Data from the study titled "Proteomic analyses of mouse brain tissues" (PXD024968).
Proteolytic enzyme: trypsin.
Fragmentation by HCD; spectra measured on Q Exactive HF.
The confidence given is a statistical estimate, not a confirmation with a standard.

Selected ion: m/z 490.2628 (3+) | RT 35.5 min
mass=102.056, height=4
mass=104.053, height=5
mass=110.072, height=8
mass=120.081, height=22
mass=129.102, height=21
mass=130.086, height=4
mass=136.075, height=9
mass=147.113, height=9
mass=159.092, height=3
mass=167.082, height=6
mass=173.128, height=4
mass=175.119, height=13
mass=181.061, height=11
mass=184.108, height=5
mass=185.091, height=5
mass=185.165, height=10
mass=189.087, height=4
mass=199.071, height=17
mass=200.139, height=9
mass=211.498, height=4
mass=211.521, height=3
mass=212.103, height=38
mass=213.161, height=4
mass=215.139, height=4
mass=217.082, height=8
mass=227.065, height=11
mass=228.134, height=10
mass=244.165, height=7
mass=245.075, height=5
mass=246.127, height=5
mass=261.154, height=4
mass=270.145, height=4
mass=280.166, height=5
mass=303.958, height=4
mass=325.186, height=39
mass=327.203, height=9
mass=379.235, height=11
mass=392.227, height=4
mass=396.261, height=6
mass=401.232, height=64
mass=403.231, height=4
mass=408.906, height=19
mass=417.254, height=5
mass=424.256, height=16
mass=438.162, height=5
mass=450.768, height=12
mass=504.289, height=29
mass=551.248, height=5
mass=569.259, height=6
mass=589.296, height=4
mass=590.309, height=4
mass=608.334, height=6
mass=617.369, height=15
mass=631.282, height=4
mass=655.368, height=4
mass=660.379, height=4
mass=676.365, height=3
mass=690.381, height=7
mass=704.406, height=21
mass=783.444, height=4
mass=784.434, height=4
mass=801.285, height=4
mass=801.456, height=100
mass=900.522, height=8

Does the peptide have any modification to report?
None to report.

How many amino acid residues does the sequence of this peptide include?
13 residues.

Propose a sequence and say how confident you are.
EDPNLVPSISNKR
Certainty: 99%

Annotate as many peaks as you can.
y1 at 175.12 | y3 at 417.25 | y4 at 504.29 | y5 at 617.37 | y6 at 704.41 | y7 at 801.46 | y7++ at 401.23 | y8 at 900.52 | y8++ at 450.77 | y11+++ at 408.91 | b2 at 245.08 | b5 at 569.26 | y7-H2O at 783.44 | y7-NH3 at 784.43 | y7-H2O++ at 392.23 | b2-H2O at 227.07 | b4-H2O at 438.16 | b5-H2O at 551.25 | a1 at 102.06 | a2 at 217.08 | int PS-H2O at 167.08 | int PN-CO at 184.11 | int PS at 185.09 | int LV-CO at 185.17 | int NL-CO at 200.14 | int PN at 212.10 | int LV at 213.16 | int NL at 228.13 | int PNL at 325.19 | int NLV at 327.20 | int PNLV at 424.26